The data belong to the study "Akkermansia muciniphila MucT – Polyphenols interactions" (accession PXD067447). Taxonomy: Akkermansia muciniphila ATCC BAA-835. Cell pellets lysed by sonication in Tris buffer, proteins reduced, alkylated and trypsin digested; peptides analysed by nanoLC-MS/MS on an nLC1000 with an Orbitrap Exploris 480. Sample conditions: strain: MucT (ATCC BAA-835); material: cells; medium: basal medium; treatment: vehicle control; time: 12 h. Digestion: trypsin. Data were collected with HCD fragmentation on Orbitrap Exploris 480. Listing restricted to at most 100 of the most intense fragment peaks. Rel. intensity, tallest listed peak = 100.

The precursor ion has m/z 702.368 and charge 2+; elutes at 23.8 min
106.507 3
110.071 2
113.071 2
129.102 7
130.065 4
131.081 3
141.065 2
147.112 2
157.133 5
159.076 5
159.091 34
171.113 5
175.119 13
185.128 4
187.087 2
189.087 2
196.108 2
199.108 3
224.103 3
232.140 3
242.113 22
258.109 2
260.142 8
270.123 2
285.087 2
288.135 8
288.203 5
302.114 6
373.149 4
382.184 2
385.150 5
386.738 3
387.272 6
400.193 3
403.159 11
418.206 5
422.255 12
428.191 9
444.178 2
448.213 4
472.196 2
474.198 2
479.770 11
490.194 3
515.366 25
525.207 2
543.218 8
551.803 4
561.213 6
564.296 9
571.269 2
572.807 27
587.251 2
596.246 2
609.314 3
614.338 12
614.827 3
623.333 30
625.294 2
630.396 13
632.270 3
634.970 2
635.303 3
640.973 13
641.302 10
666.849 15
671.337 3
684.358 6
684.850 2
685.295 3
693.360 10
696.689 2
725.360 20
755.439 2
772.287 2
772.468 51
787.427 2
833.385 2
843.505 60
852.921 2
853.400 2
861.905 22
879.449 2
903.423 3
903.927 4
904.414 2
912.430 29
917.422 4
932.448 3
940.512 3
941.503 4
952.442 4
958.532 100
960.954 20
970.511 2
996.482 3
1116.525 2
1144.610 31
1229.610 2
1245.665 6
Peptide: ASTWDAAADKVIR (confident, 99%)
Mods: none; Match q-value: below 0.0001; Species: Akkermansia muciniphila; Measured neutral mass: 1402.721 Da
Fragment ions: 131.081 is a2+ | 141.065 is b2-H2O+ | 159.076 is b2+ | 159.091 is immonium W | 175.119 is y1+ | 189.087 is ST internal | 242.113 is b3-H2O+ | 258.109 is DAA internal | 260.142 is TW-CO internal | 270.123 is TW-H2O internal | 288.135 is TW internal | 288.203 is y2+ | 302.114 is WD internal | 373.149 is WDA internal | 385.150 is TWD-H2O internal | 386.738 is y7++ | 387.272 is y3+ | 403.159 is TWD internal | 422.255 is y8++ | 428.191 is b4-H2O+ | 474.198 is TWDA internal | 479.770 is y9++ | 490.194 is STWD internal | 515.366 is y4+ | 543.218 is b5-H2O+ | 564.296 is y10-NH3++ | 572.807 is y10++ | 623.333 is y11++ | 630.396 is y5+ | 632.270 is b6+ | 666.849 is y12++ | 685.295 is b7-H2O+ | 693.360 is prec-H2O++ | 755.439 is y7-NH3+ | 772.468 is y7+ | 843.505 is y8+ | 941.503 is y9-NH3+ | 958.532 is y9+ | 1116.525 is b11+ | 1144.610 is y10+ | 1229.610 is b12+ | 1245.665 is y11+